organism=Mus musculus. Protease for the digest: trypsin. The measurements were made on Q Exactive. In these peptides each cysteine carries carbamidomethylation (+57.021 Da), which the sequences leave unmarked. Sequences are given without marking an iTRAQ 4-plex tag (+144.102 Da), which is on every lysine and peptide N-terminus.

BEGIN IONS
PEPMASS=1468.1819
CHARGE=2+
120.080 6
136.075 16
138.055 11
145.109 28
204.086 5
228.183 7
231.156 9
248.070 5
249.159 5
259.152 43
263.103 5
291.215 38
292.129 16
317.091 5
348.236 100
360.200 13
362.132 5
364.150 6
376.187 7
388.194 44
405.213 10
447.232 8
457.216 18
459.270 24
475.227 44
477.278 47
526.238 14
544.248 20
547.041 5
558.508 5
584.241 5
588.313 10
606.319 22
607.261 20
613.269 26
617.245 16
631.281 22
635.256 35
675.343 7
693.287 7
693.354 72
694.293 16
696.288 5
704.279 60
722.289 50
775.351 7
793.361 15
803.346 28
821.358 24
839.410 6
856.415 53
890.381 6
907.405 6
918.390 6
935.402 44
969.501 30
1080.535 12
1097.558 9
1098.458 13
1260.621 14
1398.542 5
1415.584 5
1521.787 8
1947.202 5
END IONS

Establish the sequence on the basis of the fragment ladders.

Precursor neutral mass is 2934.349 Da (m/z 1468.1819, charge state 2+).

Start at 19.018 (water plus a proton) and follow the y series from the C-terminus:
y1 291.215: +272.197 = K(+144.10)
y2 348.236: +57.021 = G
y3 477.278: +129.042 = E
y4 606.319: +129.041 = E
y5 693.354: +87.035 = S
y6 856.415: +163.061 = Y
y7 969.501: +113.086 = L/I
y8 1097.558: +128.057 = Q
y9 1260.621: +163.063 = Y
From the end of the y ladder to the whole peptide (MH+): 1674.74 = a stretch of undetermined residues

Series: b; read from: N-terminus; start: a proton (1.007):
b1 259.152: +258.145 = N with the terminal +144.10
b2 388.194: +129.042 = E
b3 475.227: +87.033 = S
b4 635.256: +160.029 = C(+57.02)
b5 722.289: +87.033 = S
b6 821.358: +99.069 = V
b7 935.402: +114.044 = N
b8 1098.458: +163.056 = Y
b? 1415.584: +317.126 = a gap, perhaps M + W

The complement of y 1260.621 lies 260.16 from b 1415.584: a gap, perhaps F + L/I

The steps fix NESCSVNY[gap 317.126][gap 260.16]YQLYSEEGK, where a mass stands for residues that they leave open. Any L could be I.

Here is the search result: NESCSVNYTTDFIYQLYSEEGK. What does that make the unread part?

TTD accounts for the 317.126 gap (calc. 317.122).
FI accounts for the 260.16 gap (calc. 260.152).
The peptide's calculated mass is 2934.347 Da.

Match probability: 0.99
Peak labels: [(348.236, "y2"), (693.354, "y5"), (704.279, "b5-H2O"), (856.415, "y6"), (722.289, "b5"), (477.278, "y3"), (935.402, "b7"), (475.227, "b3"), (388.194, "b2"), (259.152, "b1"), (291.215, "y1"), (635.256, "b4"), (969.501, "y7"), (803.346, "b6-H2O"), (145.109, "intact tag"), (459.270, "y3-H2O"), (821.358, "b6"), (606.319, "y4"), (607.261, "a4"), (457.216, "b3-H2O"), (694.293, "a5"), (136.075, "imm(Y)"), (617.245, "b4-H2O"), (292.129, "YQ internal"), (793.361, "a6"), (1260.621, "y9"), (360.200, "a2"), (1098.458, "b8"), (1080.535, "y8-NH3"), (405.213, "IYQ internal"), (588.313, "y4-H2O"), (1097.558, "y8"), (231.156, "a1"), (447.232, "a3"), (675.343, "y5-H2O"), (376.187, "DFI internal"), (907.405, "a7"), (120.080, "imm(F)"), (364.150, "TDF internal"), (1415.584, "b11"), (248.070, "SC internal"), (263.103, "DF internal")]